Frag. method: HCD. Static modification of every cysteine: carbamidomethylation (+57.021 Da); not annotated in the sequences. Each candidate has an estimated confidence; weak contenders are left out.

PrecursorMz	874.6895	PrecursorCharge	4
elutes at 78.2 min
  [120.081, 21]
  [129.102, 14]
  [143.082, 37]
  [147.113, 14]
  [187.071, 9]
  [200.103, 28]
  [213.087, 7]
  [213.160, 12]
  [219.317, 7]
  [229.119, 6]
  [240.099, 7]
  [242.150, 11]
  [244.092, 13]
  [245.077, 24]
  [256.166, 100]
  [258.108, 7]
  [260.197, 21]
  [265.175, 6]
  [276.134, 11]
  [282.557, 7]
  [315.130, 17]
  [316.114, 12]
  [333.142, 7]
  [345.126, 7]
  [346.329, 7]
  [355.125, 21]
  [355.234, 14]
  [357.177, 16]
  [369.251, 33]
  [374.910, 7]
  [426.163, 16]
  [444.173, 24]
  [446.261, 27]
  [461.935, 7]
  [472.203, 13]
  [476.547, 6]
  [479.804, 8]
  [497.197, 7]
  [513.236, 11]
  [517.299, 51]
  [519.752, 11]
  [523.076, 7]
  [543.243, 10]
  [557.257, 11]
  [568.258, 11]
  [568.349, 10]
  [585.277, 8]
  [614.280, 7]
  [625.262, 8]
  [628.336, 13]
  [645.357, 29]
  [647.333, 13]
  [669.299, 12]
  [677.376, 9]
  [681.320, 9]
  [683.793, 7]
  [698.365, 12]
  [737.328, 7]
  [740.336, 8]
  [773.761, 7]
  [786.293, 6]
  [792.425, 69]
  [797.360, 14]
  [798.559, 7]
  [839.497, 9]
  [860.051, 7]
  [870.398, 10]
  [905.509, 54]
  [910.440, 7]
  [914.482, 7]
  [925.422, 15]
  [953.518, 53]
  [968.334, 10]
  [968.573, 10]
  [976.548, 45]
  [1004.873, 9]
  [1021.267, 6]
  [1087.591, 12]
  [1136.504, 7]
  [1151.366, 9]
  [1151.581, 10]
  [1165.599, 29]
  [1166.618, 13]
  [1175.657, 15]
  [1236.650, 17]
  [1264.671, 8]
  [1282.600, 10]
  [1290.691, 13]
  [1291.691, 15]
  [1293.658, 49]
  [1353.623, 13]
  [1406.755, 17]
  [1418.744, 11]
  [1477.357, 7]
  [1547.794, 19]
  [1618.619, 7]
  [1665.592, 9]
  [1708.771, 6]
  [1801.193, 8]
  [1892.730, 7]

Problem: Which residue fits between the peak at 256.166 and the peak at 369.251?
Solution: A difference of 113.085 is observed; it matches leucine or isoleucine (L/I), residue mass 113.084.

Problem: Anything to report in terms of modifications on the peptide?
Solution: Yes. To be listed: carbamylation on the N-terminus.

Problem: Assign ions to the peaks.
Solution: 120.08 -> F immonium; 129.10 -> y1-H2O; 143.08 -> b1; 147.11 -> y1; 187.07 -> internal DA; 200.10 -> internal QA; 213.09 -> internal DP; 229.12 -> internal ID; 240.10 -> internal EQ-H2O; 242.15 -> internal LQ; 244.09 -> internal QD; 245.08 -> internal DE; 256.17 -> b2; 258.11 -> internal EQ; 260.20 -> y2; 276.13 -> internal FQ; 315.13 -> internal QDA; 316.11 -> internal DEA; 355.23 -> internal LLQ; 357.18 -> internal QVE; 369.25 -> b3; 444.17 -> internal DEAQ; 446.26 -> y4; 472.20 -> internal VEQD; 517.30 -> y5; 568.35 -> b5; 628.34 -> y6-NH3; 645.36 -> y6; 647.33 -> b12^2+; 792.43 -> y7; 905.51 -> y8; 914.48 -> y17-H2O^2+; 953.52 -> b8; 976.55 -> y9; 1087.59 -> y10-NH3; 1165.60 -> b10; 1175.66 -> y11; 1236.65 -> b11; 1290.69 -> y12; 1291.69 -> y12 13C; 1293.66 -> b12; 1406.76 -> b13; 1418.74 -> y13; 1547.79 -> y14

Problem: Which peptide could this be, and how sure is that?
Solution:
  (carb)-VLLQANRDPDAGIDEAQVEQDAQALFQAGELK (near certain)

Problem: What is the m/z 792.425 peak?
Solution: The peak at m/z 792.425 belongs to y7, i.e. the last 7 residues (FQAGELK), charge 1+.

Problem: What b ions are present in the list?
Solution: b1, b2, b3, b5, b8, b10, b11, b12 and b13.